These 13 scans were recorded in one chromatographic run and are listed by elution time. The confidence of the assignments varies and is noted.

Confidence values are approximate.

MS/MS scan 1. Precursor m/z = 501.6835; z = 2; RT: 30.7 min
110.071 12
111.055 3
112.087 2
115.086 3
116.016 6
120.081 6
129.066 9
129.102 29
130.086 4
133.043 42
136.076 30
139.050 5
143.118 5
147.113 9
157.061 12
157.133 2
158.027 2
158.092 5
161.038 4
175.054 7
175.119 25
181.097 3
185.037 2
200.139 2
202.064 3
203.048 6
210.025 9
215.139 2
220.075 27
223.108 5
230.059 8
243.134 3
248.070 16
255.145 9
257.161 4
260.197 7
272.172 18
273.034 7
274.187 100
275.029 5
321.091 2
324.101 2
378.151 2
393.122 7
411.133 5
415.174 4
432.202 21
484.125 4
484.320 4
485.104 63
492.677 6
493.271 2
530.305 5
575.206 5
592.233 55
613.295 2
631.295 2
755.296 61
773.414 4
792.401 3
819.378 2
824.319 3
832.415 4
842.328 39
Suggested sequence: C(+57.02)SYC(+57.02)C(+57.02)PR
Confidence in the match: 0.99
Alternatives: none
Backbone bonds with an ion: 6 of 6
Annotated peaks:
110.071 12 ?
111.055 3 ?
112.087 2 R-NH3 immonium
115.086 3 ?
116.016 6 ?
120.081 6 ?
129.066 9 ?
129.102 29 ?
130.086 4 ?
133.043 42 a1+
136.076 30 Y immonium
139.050 5 ?
143.118 5 ?
147.113 9 ?
157.061 12 ?
157.133 2 ?
158.027 2 ?
158.092 5 y1-NH3+
161.038 4 ?
175.054 7 ?
175.119 25 y1+
181.097 3 ?
185.037 2 ?
200.139 2 ?
202.064 3 ?
203.048 6 ?
210.025 9 ?
215.139 2 ?
220.075 27 a2+
223.108 5 ?
230.059 8 b2-H2O+
243.134 3 ?
248.070 16 b2+
255.145 9 y2-NH3+
257.161 4 ?
260.197 7 ?
272.172 18 y2+
273.034 7 ?
274.187 100 ?
275.029 5 ?
321.091 2 ?
324.101 2 int YC(+57.02)
378.151 2 y5++
393.122 7 b3-H2O+
411.133 5 b3+
415.174 4 y3-NH3+
432.202 21 y3+
484.125 4 ?
484.320 4 ?
485.104 63 ?
492.677 6 parent-H2O++
493.271 2 ?
530.305 5 ?
575.206 5 y4-NH3+
592.233 55 y4+
613.295 2 ?
631.295 2 ?
755.296 61 y5+
773.414 4 ?
792.401 3 ?
819.378 2 ?
824.319 3 y6-H2O+
832.415 4 ?
842.328 39 y6+

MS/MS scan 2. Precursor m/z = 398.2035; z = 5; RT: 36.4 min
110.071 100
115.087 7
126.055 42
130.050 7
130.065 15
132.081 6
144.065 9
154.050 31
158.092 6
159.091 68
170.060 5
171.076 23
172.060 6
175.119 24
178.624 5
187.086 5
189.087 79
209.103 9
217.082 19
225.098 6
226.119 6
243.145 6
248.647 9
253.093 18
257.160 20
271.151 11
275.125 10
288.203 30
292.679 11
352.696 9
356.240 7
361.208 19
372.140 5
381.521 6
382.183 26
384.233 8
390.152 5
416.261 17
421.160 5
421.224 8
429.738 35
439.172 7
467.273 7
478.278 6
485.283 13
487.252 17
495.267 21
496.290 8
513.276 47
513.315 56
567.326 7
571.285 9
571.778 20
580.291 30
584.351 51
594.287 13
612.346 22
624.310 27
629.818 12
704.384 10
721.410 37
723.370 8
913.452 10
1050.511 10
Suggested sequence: SEGGRIEVWDHHAPQLR
Confidence in the match: 0.99
Alternatives: none
Backbone bonds with an ion: 10 of 16
Annotated peaks:
110.071 100 H immonium
115.087 7 ?
126.055 42 ?
130.050 7 ?
130.065 15 ?
132.081 6 ?
144.065 9 ?
154.050 31 ?
158.092 6 y1-NH3+
159.091 68 W immonium
170.060 5 ?
171.076 23 ?
172.060 6 ?
175.119 24 y1+
178.624 5 ?
187.086 5 ?
189.087 79 a2+
209.103 9 int HA
217.082 19 b2+
225.098 6 int DH-CO
226.119 6 int PQ
243.145 6 ?
248.647 9 y4-NH3++
253.093 18 int DH
257.160 20 y4++
271.151 11 int GGR
275.125 10 int HH
288.203 30 y2+
292.679 11 y5++
352.696 9 y6-NH3++
356.240 7 ?
361.208 19 y6++
372.140 5 ?
381.521 6 ?
382.183 26 ?
384.233 8 int GGRI
390.152 5 int DHH
416.261 17 y3+
421.160 5 ?
421.224 8 y7-NH3++
429.738 35 y7++
439.172 7 int WDH
467.273 7 ?
478.278 6 ?
485.283 13 ?
487.252 17 y8++
495.267 21 ?
496.290 8 y4-NH3+
513.276 47 ?
513.315 56 y4+
567.326 7 y5-NH3+
571.285 9 y9-H2O++
571.778 20 y9-NH3++
580.291 30 y9++
584.351 51 y5+
594.287 13 ?
612.346 22 ?
624.310 27 ?
629.818 12 ?
704.384 10 y6-NH3+
721.410 37 y6+
723.370 8 ?
913.452 10 ?
1050.511 10 ?

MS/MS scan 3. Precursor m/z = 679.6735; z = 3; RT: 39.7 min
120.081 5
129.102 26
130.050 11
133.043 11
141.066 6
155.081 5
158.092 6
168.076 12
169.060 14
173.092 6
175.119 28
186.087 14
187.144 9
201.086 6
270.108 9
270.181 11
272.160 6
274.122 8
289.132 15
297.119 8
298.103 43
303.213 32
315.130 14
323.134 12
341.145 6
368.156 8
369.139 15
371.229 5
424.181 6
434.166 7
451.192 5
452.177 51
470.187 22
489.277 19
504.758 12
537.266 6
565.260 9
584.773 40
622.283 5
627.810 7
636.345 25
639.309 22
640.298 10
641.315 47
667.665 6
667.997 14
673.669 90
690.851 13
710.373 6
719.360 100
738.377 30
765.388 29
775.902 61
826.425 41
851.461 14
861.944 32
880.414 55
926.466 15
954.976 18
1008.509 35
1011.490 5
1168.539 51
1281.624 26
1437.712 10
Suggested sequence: QGEATLGVIC(+57.02)KDEFGEKR
Confidence in the match: 0.99
Alternatives: none
Backbone bonds with an ion: 16 of 17
Annotated peaks:
120.081 5 F immonium
129.102 26 ?
130.050 11 ?
133.043 11 C(cam) immonium
141.066 6 ?
155.081 5 int AT-H2O
158.092 6 a2+
168.076 12 b2-H2O+
169.060 14 b2-NH3+
173.092 6 int AT
175.119 28 y1+
186.087 14 b2+
187.144 9 ?
201.086 6 int EA
270.108 9 ?
270.181 11 int LGV
272.160 6 int TLG
274.122 8 int IC(+57.02)
289.132 15 int C(+57.02)K
297.119 8 b3-H2O+
298.103 43 b3-NH3+
303.213 32 y2+
315.130 14 b3+
323.134 12 ?
341.145 6 ?
368.156 8 b4-H2O+
369.139 15 b4-NH3+
371.229 5 int TLGV
424.181 6 ?
434.166 7 ?
451.192 5 ?
452.177 51 ?
470.187 22 b5-NH3+
489.277 19 y4+
504.758 12 y8++
537.266 6 ?
565.260 9 ?
584.773 40 y9++
622.283 5 ?
627.810 7 b12-H2O++
636.345 25 y5+
639.309 22 b7-H2O+
640.298 10 b7-NH3+
641.315 47 y10++
667.665 6 ?
667.997 14 ?
673.669 90 parent-H2O+++
690.851 13 y11++
710.373 6 ?
719.360 100 y12++
738.377 30 b8-H2O+
765.388 29 y6+
775.902 61 y13++
826.425 41 y14++
851.461 14 b9-H2O+
861.944 32 y15++
880.414 55 y7+
926.466 15 y16++
954.976 18 y17++
1008.509 35 y8+
1011.490 5 b10-H2O+
1168.539 51 y9+
1281.624 26 y10+
1437.712 10 y12+

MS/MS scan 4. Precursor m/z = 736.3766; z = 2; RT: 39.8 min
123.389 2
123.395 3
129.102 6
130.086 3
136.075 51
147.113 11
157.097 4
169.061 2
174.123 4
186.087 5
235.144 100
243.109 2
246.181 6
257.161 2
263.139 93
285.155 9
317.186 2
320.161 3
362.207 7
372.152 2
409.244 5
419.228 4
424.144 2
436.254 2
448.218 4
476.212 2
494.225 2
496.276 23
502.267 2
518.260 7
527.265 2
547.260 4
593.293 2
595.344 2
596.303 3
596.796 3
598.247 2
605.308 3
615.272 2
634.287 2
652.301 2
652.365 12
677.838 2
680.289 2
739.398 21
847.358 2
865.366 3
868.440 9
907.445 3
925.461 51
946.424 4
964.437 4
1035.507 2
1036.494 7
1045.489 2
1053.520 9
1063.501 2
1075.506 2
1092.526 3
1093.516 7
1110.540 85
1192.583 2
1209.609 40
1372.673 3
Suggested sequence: VYVGQGESGVSYVK
Confidence in the match: 0.99
Alternatives: none
Backbone bonds with an ion: 13 of 13
Annotated peaks:
123.389 2 ?
123.395 3 ?
129.102 6 y1-H2O+
130.086 3 y1-NH3+
136.075 51 Y immonium
147.113 11 y1+
157.097 4 int VG
169.061 2 ?
174.123 4 ?
186.087 5 int GQ
235.144 100 a2+
243.109 2 int GQG
246.181 6 y2+
257.161 2 ?
263.139 93 b2+
285.155 9 int VGQ
317.186 2 ?
320.161 3 int YVG
362.207 7 b3+
372.152 2 int GQGE
409.244 5 y3+
419.228 4 b4+
424.144 2 ?
436.254 2 ?
448.218 4 int YVGQ
476.212 2 ?
494.225 2 ?
496.276 23 y4+
502.267 2 ?
518.260 7 y10-H2O++
527.265 2 y10++
547.260 4 y11-NH3++
593.293 2 ?
595.344 2 y5+
596.303 3 y12-H2O++
596.796 3 y12-NH3++
598.247 2 ?
605.308 3 y12++
615.272 2 ?
634.287 2 ?
652.301 2 ?
652.365 12 y6+
677.838 2 y13-H2O++
680.289 2 ?
739.398 21 y7+
847.358 2 ?
865.366 3 ?
868.440 9 y8+
907.445 3 y9-H2O+
925.461 51 y9+
946.424 4 ?
964.437 4 ?
1035.507 2 y10-H2O+
1036.494 7 y10-NH3+
1045.489 2 b11-H2O+
1053.520 9 y10+
1063.501 2 b11+
1075.506 2 ?
1092.526 3 y11-H2O+
1093.516 7 y11-NH3+
1110.540 85 y11+
1192.583 2 y12-NH3+
1209.609 40 y12+
1372.673 3 y13+

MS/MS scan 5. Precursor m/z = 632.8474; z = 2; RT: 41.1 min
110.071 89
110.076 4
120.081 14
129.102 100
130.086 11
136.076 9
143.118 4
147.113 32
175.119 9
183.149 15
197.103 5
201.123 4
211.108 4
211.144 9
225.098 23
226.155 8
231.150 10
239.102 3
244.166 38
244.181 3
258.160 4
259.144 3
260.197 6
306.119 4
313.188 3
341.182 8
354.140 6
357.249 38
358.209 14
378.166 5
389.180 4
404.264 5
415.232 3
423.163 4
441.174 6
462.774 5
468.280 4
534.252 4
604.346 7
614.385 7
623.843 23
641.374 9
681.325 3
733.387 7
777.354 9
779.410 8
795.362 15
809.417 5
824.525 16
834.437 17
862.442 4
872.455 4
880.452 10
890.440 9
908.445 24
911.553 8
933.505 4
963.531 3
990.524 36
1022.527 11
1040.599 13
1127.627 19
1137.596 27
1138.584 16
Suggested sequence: HSESPISGLPIK
Confidence in the match: 0.99
Alternatives: none
Backbone bonds with an ion: 9 of 11
Annotated peaks:
110.071 89 H immonium
110.076 4 ?
120.081 14 ?
129.102 100 y1-H2O+
130.086 11 y1-NH3+
136.076 9 ?
143.118 4 ?
147.113 32 y1+
175.119 9 ?
183.149 15 int PI-CO
197.103 5 a2+
201.123 4 int IS
211.108 4 ?
211.144 9 int PI
225.098 23 b2+
226.155 8 ?
231.150 10 ?
239.102 3 ?
244.166 38 ?
244.181 3 ?
258.160 4 ?
259.144 3 ?
260.197 6 y2+
306.119 4 ?
313.188 3 ?
341.182 8 ?
354.140 6 b3+
357.249 38 y3+
358.209 14 ?
378.166 5 ?
389.180 4 b8-H2O++
404.264 5 ?
415.232 3 ?
423.163 4 b4-H2O+
441.174 6 b4+
462.774 5 ?
468.280 4 int PISGL
534.252 4 ?
604.346 7 ?
614.385 7 y6+
623.843 23 parent-H2O++
641.374 9 ?
681.325 3 ?
733.387 7 ?
777.354 9 b8-H2O+
779.410 8 ?
795.362 15 b8+
809.417 5 ?
824.525 16 y8+
834.437 17 ?
862.442 4 ?
872.455 4 ?
880.452 10 a9+
890.440 9 b9-H2O+
908.445 24 b9+
911.553 8 y9+
933.505 4 ?
963.531 3 ?
990.524 36 ?
1022.527 11 ?
1040.599 13 y10+
1127.627 19 y11+
1137.596 27 ?
1138.584 16 ?
Probably mixed in: KFGVTEFVNPK/2 at m/z 633.35, with y2+ 244.166, y3+ 358.209, y5+ 604.346, y6+ 733.387, b7+ 809.417, y7+ 834.437, y8+ 933.505, y9+ 990.524, b9+ 1022.527, y10+ 1137.596

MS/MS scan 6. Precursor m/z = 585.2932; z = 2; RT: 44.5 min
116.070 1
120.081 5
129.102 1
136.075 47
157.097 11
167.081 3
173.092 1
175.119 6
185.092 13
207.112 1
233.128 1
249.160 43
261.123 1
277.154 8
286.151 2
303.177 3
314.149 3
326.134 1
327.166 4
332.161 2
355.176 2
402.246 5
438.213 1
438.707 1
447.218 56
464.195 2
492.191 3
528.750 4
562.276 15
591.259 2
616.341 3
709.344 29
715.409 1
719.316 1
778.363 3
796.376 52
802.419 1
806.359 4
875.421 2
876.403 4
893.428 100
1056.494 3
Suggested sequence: IYPSFC(+57.02)VQR
Confidence in the match: 0.99
Alternatives: none
Backbone bonds with an ion: 8 of 8
Annotated peaks:
116.070 1 ?
120.081 5 F immonium
129.102 1 ?
136.075 47 Y immonium
157.097 11 int PS-CO
167.081 3 int PS-H2O
173.092 1 ?
175.119 6 y1+
185.092 13 int PS
207.112 1 ?
233.128 1 int YP-CO
249.160 43 a2+
261.123 1 int YP
277.154 8 b2+
286.151 2 y2-NH3+
303.177 3 y2+
314.149 3 int PSF-H2O
326.134 1 ?
327.166 4 ?
332.161 2 int PSF
355.176 2 y5++
402.246 5 y3+
438.213 1 y7-H2O++
438.707 1 y7-NH3++
447.218 56 y7++
464.195 2 ?
492.191 3 int PSFC(+57.02)
528.750 4 y8++
562.276 15 y4+
591.259 2 int PSFC(+57.02)V
616.341 3 ?
709.344 29 y5+
715.409 1 ?
719.316 1 int PSFC(+57.02)VQ
778.363 3 y6-H2O+
796.376 52 y6+
802.419 1 ?
806.359 4 ?
875.421 2 y7-H2O+
876.403 4 y7-NH3+
893.428 100 y7+
1056.494 3 y8+

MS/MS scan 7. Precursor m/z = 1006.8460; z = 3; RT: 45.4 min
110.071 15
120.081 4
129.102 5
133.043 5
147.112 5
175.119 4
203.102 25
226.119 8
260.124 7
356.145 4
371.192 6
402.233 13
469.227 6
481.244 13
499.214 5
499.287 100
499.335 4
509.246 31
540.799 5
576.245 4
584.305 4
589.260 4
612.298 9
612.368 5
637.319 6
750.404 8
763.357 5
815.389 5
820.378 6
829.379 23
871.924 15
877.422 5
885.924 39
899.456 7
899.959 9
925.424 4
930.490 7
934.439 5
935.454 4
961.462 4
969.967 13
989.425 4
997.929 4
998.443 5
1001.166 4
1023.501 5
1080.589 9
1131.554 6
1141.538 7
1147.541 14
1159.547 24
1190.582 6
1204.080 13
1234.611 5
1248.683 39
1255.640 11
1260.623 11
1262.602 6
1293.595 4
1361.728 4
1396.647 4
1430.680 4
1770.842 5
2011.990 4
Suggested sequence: GGVTGHPESLSHPGETNLPAPEEIIPPGTK
Confidence in the match: 0.90
Alternatives: none
Backbone bonds with an ion: 12 of 29
Annotated peaks:
110.071 15 H immonium
120.081 4 ?
129.102 5 y1-H2O+
133.043 5 ?
147.112 5 y1+
175.119 4 ?
203.102 25 ?
226.119 8 ?
260.124 7 ?
356.145 4 int PEE
371.192 6 ?
402.233 13 y4+
469.227 6 int PEEI
481.244 13 ?
499.214 5 int PGETN
499.287 100 y5+
499.335 4 ?
509.246 31 b6+
540.799 5 y10++
576.245 4 ?
584.305 4 ?
589.260 4 ?
612.298 9 int PGETNL
612.368 5 y6+
637.319 6 int PAPEEI
750.404 8 ?
763.357 5 b16-H2O++
815.389 5 ?
820.378 6 b17-H2O++
829.379 23 b17++
871.924 15 ?
877.422 5 ?
885.924 39 b18++
899.456 7 ?
899.959 9 ?
925.424 4 ?
930.490 7 y18++
934.439 5 b19++
935.454 4 b10+
961.462 4 b20-NH3++
969.967 13 b20++
989.425 4 ?
997.929 4 ?
998.443 5 ?
1001.166 4 parent-NH3+++
1023.501 5 ?
1080.589 9 y10+
1131.554 6 a12+
1141.538 7 b12-H2O+
1147.541 14 b23++
1159.547 24 b12+
1190.582 6 ?
1204.080 13 b24++
1234.611 5 ?
1248.683 39 y12+
1255.640 11 y24++
1260.623 11 b25++
1262.602 6 ?
1293.595 4 ?
1361.728 4 ?
1396.647 4 ?
1430.680 4 ?
1770.842 5 b18+
2011.990 4 ?

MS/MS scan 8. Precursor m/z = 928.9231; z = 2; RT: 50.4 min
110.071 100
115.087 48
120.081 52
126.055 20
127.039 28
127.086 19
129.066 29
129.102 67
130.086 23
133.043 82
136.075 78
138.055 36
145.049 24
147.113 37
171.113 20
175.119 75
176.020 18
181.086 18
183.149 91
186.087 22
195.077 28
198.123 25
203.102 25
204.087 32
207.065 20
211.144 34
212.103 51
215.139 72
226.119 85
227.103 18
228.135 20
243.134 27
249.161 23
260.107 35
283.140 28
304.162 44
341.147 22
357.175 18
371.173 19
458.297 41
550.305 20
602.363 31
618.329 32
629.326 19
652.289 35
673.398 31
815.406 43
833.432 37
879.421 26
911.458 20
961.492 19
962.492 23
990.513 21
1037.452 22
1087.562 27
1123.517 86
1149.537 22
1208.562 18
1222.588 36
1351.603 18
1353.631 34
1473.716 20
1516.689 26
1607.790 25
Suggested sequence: NPEYMVGTAELPGYC(+57.02)R
Confidence in the match: 0.90
Alternatives: none
Backbone bonds with an ion: 7 of 15
Annotated peaks:
110.071 100 ?
115.087 48 ?
120.081 52 ?
126.055 20 ?
127.039 28 ?
127.086 19 ?
129.066 29 ?
129.102 67 ?
130.086 23 ?
133.043 82 C(cam) immonium
136.075 78 Y immonium
138.055 36 ?
145.049 24 ?
147.113 37 ?
171.113 20 ?
175.119 75 y1+
176.020 18 ?
181.086 18 ?
183.149 91 ?
186.087 22 ?
195.077 28 b2-NH3+
198.123 25 ?
203.102 25 ?
204.087 32 ?
207.065 20 ?
211.144 34 ?
212.103 51 b2+
215.139 72 ?
226.119 85 ?
227.103 18 ?
228.135 20 ?
243.134 27 ?
249.161 23 ?
260.107 35 ?
283.140 28 ?
304.162 44 ?
341.147 22 b3+
357.175 18 ?
371.173 19 ?
458.297 41 ?
550.305 20 ?
602.363 31 ?
618.329 32 ?
629.326 19 ?
652.289 35 y5+
673.398 31 ?
815.406 43 ?
833.432 37 ?
879.421 26 ?
911.458 20 ?
961.492 19 ?
962.492 23 ?
990.513 21 ?
1037.452 22 ?
1087.562 27 ?
1123.517 86 y10+
1149.537 22 ?
1208.562 18 ?
1222.588 36 y11+
1351.603 18 ?
1353.631 34 y12+
1473.716 20 ?
1516.689 26 y13+
1607.790 25 ?

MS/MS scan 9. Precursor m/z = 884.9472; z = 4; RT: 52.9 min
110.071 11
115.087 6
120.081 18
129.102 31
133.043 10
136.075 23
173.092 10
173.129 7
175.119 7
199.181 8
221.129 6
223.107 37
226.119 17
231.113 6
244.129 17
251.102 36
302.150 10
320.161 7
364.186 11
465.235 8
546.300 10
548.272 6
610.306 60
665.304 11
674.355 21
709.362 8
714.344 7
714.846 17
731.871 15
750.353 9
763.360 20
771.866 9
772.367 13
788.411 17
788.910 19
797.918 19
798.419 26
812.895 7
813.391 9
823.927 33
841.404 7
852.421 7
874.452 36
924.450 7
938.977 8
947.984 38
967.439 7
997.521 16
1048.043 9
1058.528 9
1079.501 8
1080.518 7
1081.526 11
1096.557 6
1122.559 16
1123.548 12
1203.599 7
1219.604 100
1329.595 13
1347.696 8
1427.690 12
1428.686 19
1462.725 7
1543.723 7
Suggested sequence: SYITGYQASKDDITVFTALDKPPTSQYVNASR
Confidence in the match: 0.99
Alternatives: none
Backbone bonds with an ion: 18 of 31
Annotated peaks:
110.071 11 ?
115.087 6 ?
120.081 18 F immonium
129.102 31 ?
133.043 10 ?
136.075 23 Y immonium
173.092 10 int TA
173.129 7 ?
175.119 7 y1+
199.181 8 ?
221.129 6 ?
223.107 37 a2+
226.119 17 ?
231.113 6 ?
244.129 17 int KD
251.102 36 b2+
302.150 10 int FTA-H2O
320.161 7 int FTA
364.186 11 b3+
465.235 8 b4+
546.300 10 y5+
548.272 6 ?
610.306 60 y11++
665.304 11 b12++
674.355 21 y12++
709.362 8 y6+
714.344 7 ?
714.846 17 ?
731.871 15 y13++
750.353 9 ?
763.360 20 b14-H2O++
771.866 9 ?
772.367 13 b14++
788.411 17 y14++
788.910 19 y14++ 13C
797.918 19 ?
798.419 26 ?
812.895 7 b15-H2O++
813.391 9 b15-H2O++ 13C
823.927 33 y15++
841.404 7 ?
852.421 7 ?
874.452 36 y16++
924.450 7 y8+
938.977 8 y17-H2O++
947.984 38 y17++
967.439 7 ?
997.521 16 y18++
1048.043 9 y19++
1058.528 9 y29+++
1079.501 8 ?
1080.518 7 ?
1081.526 11 b10-H2O+
1096.557 6 ?
1122.559 16 y10+
1123.548 12 ?
1203.599 7 ?
1219.604 100 y11+
1329.595 13 b12+
1347.696 8 y12+
1427.690 12 ?
1428.686 19 ?
1462.725 7 y13+
1543.723 7 b14+

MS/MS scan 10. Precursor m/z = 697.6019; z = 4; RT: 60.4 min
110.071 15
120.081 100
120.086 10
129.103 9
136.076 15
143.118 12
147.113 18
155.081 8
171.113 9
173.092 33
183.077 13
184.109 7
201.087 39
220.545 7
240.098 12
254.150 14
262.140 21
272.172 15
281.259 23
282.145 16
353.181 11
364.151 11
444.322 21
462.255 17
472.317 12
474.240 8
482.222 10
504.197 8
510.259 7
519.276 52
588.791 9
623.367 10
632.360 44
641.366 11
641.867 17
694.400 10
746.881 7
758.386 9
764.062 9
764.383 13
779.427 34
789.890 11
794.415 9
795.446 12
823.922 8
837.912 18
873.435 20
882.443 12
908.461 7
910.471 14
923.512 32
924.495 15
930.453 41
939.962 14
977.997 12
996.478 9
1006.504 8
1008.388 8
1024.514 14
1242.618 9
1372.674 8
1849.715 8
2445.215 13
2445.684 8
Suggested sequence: EAVAEYVAHPIHVEFANMFLGSLDK
Confidence in the match: 0.65
Alternatives: EAVAEYVAHPLHVEFANMFLGSLDK (confidence 0.25)
Annotated peaks for the first candidate:
110.071 15 H immonium
120.081 100 F immonium
120.086 10 ?
129.103 9 y1-H2O+
136.076 15 Y immonium
143.118 12 int AV-CO
147.113 18 y1+
155.081 8 ?
171.113 9 int AV
173.092 33 a2+
183.077 13 b2-H2O+
184.109 7 ?
201.087 39 b2+
220.545 7 ?
240.098 12 ?
254.150 14 ?
262.140 21 y2+
272.172 15 ?
281.259 23 ?
282.145 16 b3-H2O+
353.181 11 b4-H2O+
364.151 11 int AEY
444.322 21 ?
462.255 17 y4+
472.317 12 ?
474.240 8 ?
482.222 10 b5-H2O+
504.197 8 ?
510.259 7 ?
519.276 52 y5+
588.791 9 ?
623.367 10 ?
632.360 44 y6+
641.366 11 ?
641.867 17 ?
694.400 10 ?
746.881 7 ?
758.386 9 ?
764.062 9 ?
764.383 13 b14-H2O++
779.427 34 y7+
789.890 11 ?
794.415 9 ?
795.446 12 ?
823.922 8 ?
837.912 18 b15-H2O++
873.435 20 b16-H2O++
882.443 12 b16++
908.461 7 ?
910.471 14 y8+
923.512 32 ?
924.495 15 ?
930.453 41 b17-H2O++
939.962 14 ?
977.997 12 y17++
996.478 9 b18-NH3++
1006.504 8 y9-H2O+
1008.388 8 ?
1024.514 14 y9+
1242.618 9 y11+
1372.674 8 ?
1849.715 8 ?
2445.215 13 ?
2445.684 8 ?

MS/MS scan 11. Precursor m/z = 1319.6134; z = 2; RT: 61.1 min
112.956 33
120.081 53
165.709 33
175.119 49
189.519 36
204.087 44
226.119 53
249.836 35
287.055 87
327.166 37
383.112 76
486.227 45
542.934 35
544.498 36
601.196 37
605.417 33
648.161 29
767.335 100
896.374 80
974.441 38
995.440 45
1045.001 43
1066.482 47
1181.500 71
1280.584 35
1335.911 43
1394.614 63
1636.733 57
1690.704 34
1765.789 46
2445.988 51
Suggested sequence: LLMGLTDEELENVDAVEGNEYER
Confidence in the match: 0.90
Alternatives: none
Backbone bonds with an ion: 10 of 22
Annotated peaks:
112.956 33 ?
120.081 53 ?
165.709 33 ?
175.119 49 y1+
189.519 36 ?
204.087 44 ?
226.119 53 ?
249.836 35 ?
287.055 87 ?
327.166 37 ?
383.112 76 ?
486.227 45 ?
542.934 35 ?
544.498 36 ?
601.196 37 ?
605.417 33 ?
648.161 29 ?
767.335 100 y6+
896.374 80 y7+
974.441 38 ?
995.440 45 y8+
1045.001 43 ?
1066.482 47 y9+
1181.500 71 y10+
1280.584 35 y11+
1335.911 43 ?
1394.614 63 y12+
1636.733 57 y14+
1690.704 34 ?
1765.789 46 y15+
2445.988 51 ?

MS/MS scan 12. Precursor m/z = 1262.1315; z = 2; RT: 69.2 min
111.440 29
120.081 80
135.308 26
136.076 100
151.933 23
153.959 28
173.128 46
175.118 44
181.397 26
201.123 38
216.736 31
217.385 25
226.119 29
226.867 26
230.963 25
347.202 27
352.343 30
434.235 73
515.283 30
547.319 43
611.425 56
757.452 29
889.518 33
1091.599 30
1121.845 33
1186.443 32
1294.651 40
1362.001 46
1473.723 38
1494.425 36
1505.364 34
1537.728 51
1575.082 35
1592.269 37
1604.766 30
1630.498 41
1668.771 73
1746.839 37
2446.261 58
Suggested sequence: SISQVLNLMDQFM(+15.99)ENPLLSATR
Confidence in the match: 0.90
Alternatives: none
Backbone bonds with an ion: 10 of 21
Annotated peaks:
111.440 29 ?
120.081 80 F immonium
135.308 26 ?
136.076 100 ?
151.933 23 ?
153.959 28 ?
173.128 46 a2+
175.118 44 y1+
181.397 26 ?
201.123 38 b2+
216.736 31 ?
217.385 25 ?
226.119 29 ?
226.867 26 ?
230.963 25 ?
347.202 27 y3+
352.343 30 ?
434.235 73 y4+
515.283 30 b5+
547.319 43 y5+
611.425 56 ?
757.452 29 y7+
889.518 33 ?
1091.599 30 ?
1121.845 33 ?
1186.443 32 ?
1294.651 40 y11+
1362.001 46 ?
1473.723 38 y13-CH4SO+
1494.425 36 ?
1505.364 34 ?
1537.728 51 y13+
1575.082 35 ?
1592.269 37 ?
1604.766 30 y14-CH4SO+
1630.498 41 ?
1668.771 73 y14+
1746.839 37 ?
2446.261 58 ?

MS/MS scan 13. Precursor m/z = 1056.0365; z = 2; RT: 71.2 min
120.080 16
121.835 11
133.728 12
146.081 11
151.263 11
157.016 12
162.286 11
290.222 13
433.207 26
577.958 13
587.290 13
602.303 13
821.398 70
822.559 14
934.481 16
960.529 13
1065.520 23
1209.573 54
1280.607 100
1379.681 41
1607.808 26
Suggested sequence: SVGFLDLVAGSMIPFC(+57.02)LER
Confidence in the match: 0.90
Alternatives: none
Backbone bonds with an ion: 6 of 18
Annotated peaks:
120.080 16 F immonium
121.835 11 ?
133.728 12 ?
146.081 11 ?
151.263 11 ?
157.016 12 ?
162.286 11 ?
290.222 13 ?
433.207 26 int GFLD
577.958 13 ?
587.290 13 ?
602.303 13 ?
821.398 70 y6+
822.559 14 ?
934.481 16 y7+
960.529 13 ?
1065.520 23 y8+
1209.573 54 y10+
1280.607 100 y11+
1379.681 41 y12+
1607.808 26 ?

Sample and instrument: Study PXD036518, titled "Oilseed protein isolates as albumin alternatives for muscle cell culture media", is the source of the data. Sample details: organism: Brassica napus; material: rapeseed protein isolate; extract: alkaline extraction, acid precipitation, soluble at pH 7.2, ultrafiltration 3 kDa. The protein sample was treated with trypsin for digestion. Acquired on Orbitrap Exploris 480 with HCD.